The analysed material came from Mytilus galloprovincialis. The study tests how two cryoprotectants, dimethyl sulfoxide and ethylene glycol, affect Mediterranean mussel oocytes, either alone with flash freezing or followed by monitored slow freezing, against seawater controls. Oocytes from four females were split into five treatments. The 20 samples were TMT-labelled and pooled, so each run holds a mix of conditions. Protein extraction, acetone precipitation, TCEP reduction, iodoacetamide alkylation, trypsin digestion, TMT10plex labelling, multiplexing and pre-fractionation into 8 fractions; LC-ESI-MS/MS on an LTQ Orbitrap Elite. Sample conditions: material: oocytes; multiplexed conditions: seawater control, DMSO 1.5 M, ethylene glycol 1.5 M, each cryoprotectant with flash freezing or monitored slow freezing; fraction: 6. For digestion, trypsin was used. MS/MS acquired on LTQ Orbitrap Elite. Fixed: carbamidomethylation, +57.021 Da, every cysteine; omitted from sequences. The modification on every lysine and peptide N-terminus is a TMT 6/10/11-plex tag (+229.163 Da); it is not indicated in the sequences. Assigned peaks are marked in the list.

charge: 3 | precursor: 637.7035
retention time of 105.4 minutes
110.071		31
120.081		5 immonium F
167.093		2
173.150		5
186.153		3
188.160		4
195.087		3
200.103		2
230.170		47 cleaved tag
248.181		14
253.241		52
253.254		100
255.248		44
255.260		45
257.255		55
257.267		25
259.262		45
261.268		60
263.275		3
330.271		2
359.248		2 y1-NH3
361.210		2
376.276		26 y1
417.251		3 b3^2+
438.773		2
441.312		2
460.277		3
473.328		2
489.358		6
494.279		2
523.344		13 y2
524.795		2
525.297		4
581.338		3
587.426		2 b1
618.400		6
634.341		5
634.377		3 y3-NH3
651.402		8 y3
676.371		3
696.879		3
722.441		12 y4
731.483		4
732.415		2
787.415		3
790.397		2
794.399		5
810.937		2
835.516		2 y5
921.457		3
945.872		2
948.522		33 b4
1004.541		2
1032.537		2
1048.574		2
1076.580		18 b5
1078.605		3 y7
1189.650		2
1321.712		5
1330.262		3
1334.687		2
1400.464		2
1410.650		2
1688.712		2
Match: KMDDQLAQFK
Confidence: 99%
Bonds covered: 8 of 9; From protein: Dynactin 1 (MGAL_10B052977, A0A8B6EGU4); Protein positions: 1645-1654; Protein's organism: Mytilus galloprovincialis; Precursor neutral mass: 1910.089 Da; Order not fixed by the main ion series: M2-D3